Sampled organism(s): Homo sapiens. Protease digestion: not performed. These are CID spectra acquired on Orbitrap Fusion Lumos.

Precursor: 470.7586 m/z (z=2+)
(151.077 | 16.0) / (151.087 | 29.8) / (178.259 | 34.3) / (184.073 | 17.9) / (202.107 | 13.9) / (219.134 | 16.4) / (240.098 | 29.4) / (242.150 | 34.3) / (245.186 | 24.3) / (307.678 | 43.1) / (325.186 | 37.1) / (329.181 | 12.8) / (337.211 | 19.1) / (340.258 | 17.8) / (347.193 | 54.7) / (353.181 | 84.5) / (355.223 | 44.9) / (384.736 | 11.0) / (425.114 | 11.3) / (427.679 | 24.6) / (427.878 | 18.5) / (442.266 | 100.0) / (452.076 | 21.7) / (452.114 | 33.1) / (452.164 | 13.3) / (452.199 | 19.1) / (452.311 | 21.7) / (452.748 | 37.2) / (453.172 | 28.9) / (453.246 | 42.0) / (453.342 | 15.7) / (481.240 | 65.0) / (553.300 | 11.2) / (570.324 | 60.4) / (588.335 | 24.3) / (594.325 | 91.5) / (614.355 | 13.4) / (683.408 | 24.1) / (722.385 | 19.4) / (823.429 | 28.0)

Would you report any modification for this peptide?
Yes, record cyclisation to pyroglutamate on the N-terminus.

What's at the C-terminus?
V, valine.

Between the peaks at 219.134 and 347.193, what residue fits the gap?
Subtraction gives 128.059, which matches the residue mass of glutamine (Q) (128.059).

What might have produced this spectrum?
- (-17.03)-QQIQIQTV (0.99)

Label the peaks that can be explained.
219.134 [y2] | 347.193 [y3] | 588.335 [y5] | 240.098 [b2] | 353.181 [b3] | 481.240 [b4] | 594.325 [b5] | 722.385 [b6] | 823.429 [b7] | 329.181 [y3-H2O] | 442.266 [y4-H2O] | 570.324 [y5-H2O] | 683.408 [y6-H2O] | 325.186 [a3] | 453.246 [a4] | 242.150 [internal QI]